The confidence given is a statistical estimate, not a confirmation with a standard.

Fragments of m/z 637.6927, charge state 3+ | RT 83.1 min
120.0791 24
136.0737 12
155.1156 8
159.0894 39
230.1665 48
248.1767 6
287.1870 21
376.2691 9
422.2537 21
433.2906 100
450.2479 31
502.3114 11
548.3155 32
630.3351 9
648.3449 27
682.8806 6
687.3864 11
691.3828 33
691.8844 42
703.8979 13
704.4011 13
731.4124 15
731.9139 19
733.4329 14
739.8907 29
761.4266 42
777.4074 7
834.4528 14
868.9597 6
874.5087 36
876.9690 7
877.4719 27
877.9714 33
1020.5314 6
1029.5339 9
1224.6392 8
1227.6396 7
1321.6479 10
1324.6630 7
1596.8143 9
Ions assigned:
* 120.0791 = F immonium
* 136.0737 = Y immonium
* 159.0894 = W immonium
* 230.1665 = whole tag
* 287.1870 = b1
* 376.2691 = y1
* 422.2537 = a2
* 433.2906 = y2
* 450.2479 = b2
* 548.3155 = y3
* 630.3351 = b4-H2O
* 648.3449 = b4
* 682.8806 = y9 2+
* 687.3864 = y4-NH3
* 731.4124 = y10 2+
* 731.9139 = y10 2+ iso1
* 733.4329 = a5
* 739.8907 = b10 2+
* 761.4266 = b5
* 834.4528 = y5-NH3
* 874.5087 = b6
* 1020.5314 = y6-NH3
Putative IDs:
1) [TMT6plex]-GYPTLLWFRDGK[TMT6plex] - 99%
Modifications: a TMT 6/10/11-plex tag on the N-terminus and a TMT 6/10/11-plex tag on K12
Chemical formula: C86[13C]8H141N19[15N]2O21
Error: -13.4 ppm
Bonds covered: 9 of 11
From protein: Thioredoxin domain-containing protein 5 (Txndc5, Q91W90)
Location: 247-258
Residues the ladder does not order: W7-R9

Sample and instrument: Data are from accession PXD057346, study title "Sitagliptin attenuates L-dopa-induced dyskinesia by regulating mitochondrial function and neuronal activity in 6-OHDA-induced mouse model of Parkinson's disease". This sample is of Mus musculus origin. Recorded for this sample: run type: fraction series; material: striatum; mixed conditions: vehicle + L-dopa and sitagliptin + L-dopa; fraction: fraction 05. Protease: trypsin. The mass spectrometer used was Orbitrap Exploris 240, with HCD as the fragmentation method.